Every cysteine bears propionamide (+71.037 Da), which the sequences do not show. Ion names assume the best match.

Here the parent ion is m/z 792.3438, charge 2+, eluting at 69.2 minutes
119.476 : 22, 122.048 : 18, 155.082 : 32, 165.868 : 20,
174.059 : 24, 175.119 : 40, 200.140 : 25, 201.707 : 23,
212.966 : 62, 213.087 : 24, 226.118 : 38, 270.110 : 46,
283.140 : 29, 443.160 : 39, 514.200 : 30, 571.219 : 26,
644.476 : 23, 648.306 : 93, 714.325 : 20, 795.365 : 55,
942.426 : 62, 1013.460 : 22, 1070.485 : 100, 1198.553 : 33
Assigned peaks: PG internal (155.082); b1 (174.059); y1 (175.119); DP internal (213.087); PGA internal (226.118); DPG internal (270.110); PGAG internal (283.140); b4 (443.160); b5 (514.200); b6 (571.219); y12 2+ (648.306); y6 (795.365); y7 (942.426); y9 (1070.485); y11 (1198.553)
Proposed peptide: [Acetyl]-MDPGAGAFSEEQFR
Probability: 99%
Chemical formula: C68H98N18O24S
Calculated monoisotopic mass: 1582.6722 Da
Precursor mass error: +0.5 ppm
Bonds covered: 9 of 13
Protein match: Phosphatidylcholine transfer protein (PCTP, P02720)
Species: Bos taurus
Neutral mass: 1582.673 Da
Stretches of unproven order: S9-F13

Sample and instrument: This one is from Bos taurus. Conditions of this sample: strain: German Holstein; material: kidney cortex and medulla; medium: total mixed ration, 15% crude protein. Proteolysis: trypsin. Spectra were acquired on Q Exactive HF.